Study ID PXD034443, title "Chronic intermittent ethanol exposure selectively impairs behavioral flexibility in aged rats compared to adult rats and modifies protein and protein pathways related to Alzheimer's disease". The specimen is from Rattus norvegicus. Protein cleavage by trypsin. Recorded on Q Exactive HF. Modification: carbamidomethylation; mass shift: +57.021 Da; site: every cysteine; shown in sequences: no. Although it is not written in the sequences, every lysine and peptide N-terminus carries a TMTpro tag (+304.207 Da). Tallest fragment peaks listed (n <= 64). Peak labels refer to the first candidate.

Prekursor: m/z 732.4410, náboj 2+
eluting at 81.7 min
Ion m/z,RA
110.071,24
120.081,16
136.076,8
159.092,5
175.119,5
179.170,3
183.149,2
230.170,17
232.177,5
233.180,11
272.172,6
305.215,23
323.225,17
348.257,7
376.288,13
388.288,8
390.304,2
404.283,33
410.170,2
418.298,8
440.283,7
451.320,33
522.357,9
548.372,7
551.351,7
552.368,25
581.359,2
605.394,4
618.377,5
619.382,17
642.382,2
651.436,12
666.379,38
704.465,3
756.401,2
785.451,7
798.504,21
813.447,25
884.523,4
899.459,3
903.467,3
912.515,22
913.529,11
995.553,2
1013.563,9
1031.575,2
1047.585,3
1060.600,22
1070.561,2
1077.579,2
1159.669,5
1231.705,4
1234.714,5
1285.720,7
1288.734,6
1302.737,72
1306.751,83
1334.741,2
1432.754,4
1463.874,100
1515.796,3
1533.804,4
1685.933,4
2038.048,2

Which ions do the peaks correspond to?
120.081 imm(F), 305.215 tag ion, 376.288 a1+, 404.283 b1+, 410.170 internal-FDF, 451.320 y1+, 551.351 b2+, 552.368 y2+, 651.436 y3+, 666.379 b3+, 785.451 a4+, 798.504 y4+, 813.447 b4+, 884.523 a5+, 912.515 b5+, 913.529 y5+, 995.553 b6-H2O+, 1013.563 b6+, 1060.600 y6+, 1463.874 p+

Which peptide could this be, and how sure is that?
VFDFVTK
Certainty: 0.99

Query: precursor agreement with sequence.
The calculated m/z is 732.4413, so the error is -0.4 ppm.

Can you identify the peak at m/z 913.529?
Peak m/z 913.529 -> y5+: the last 5 residues (DFVTK), charge 1+.

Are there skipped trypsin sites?
No missed cleavages.